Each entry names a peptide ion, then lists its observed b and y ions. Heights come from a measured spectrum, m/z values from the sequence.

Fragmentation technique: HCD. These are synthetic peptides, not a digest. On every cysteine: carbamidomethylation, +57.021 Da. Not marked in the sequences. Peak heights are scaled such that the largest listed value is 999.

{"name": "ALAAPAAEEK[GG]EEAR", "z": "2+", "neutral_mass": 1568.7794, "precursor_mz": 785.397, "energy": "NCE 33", "moz": [175.1190, 185.1284, 246.1561, 256.1656, 327.2027, 375.1987, 424.2554, 495.2926, 504.2412, 538.2543, 573.7729, 622.2993, 657.8179, 746.3792, 875.4218, 1004.4644, 1075.5015, 1146.5386, 1243.5913, 1314.6284, 1385.6655], "abundance": [40, 320, 70, 599, 70, 30, 20, 10, 50, 30, 30, 490, 90, 90, 120, 160, 250, 190, 999, 80, 80], "assignment": ["y1", "b2", "y2", "b3", "b4", "y3", "b5", "b6", "y4", "y8++", "y9++", "y10++", "y11++", "y5", "y6", "y7", "y8", "y9", "y10", "y11", "y12"]}

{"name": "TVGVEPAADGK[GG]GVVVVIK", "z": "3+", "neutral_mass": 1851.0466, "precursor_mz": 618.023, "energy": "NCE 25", "moz": [147.1128, 201.1234, 258.1448, 260.1969, 357.2133, 359.2653, 458.3337, 486.2558, 506.8293, 557.4021, 564.3428, 635.3799, 683.9062, 713.4920, 747.4016, 748.4276, 797.9618, 826.4725, 876.0067, 1012.6514, 1127.6783, 1198.7155, 1366.8053], "abundance": [30, 280, 60, 40, 30, 40, 30, 30, 20, 30, 20, 10, 609, 80, 10, 170, 40, 999, 20, 30, 30, 20, 30], "assignment": ["y1", "b2", "b3", "y2", "b4", "y3", "y4", "b5", "y9++", "y5", "y10++", "y12++", "y13++", "y7", "b15++", "y14++", "y15++", "y16++", "y17++", "y9", "y10", "y11", "y13"]}

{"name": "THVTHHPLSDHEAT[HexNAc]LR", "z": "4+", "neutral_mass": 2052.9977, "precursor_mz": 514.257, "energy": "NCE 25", "moz": [175.1190, 239.1139, 288.2030, 338.1823, 357.1775, 421.5390, 439.2299, 447.8930, 462.2459, 464.5532, 465.2380, 488.2322, 493.5793, 505.7620, 539.2656, 563.2755, 572.9482, 576.2889, 592.3301, 605.9710, 622.8095, 631.8049, 663.3672, 671.3359, 696.3262, 713.3478, 731.8447, 739.8654, 792.4098, 929.4687, 1125.5436], "abundance": [20, 999, 20, 370, 709, 180, 80, 190, 110, 430, 170, 100, 260, 90, 90, 320, 140, 400, 80, 759, 30, 220, 320, 749, 100, 370, 30, 40, 160, 80, 30], "assignment": ["y1", "b2", "y2", "b3", "b6++", "b11+++", "b4", "y10+++", "b8++", "b12+++", "y6++", "b13+++", "y11+++", "b9++", "y12+++", "b10++", "y13+++", "b5", "y3", "y14+++", "y9++", "b11++", "y4", "y10++", "b12++", "b6", "b13++", "y11++", "y5", "y6", "b10"]}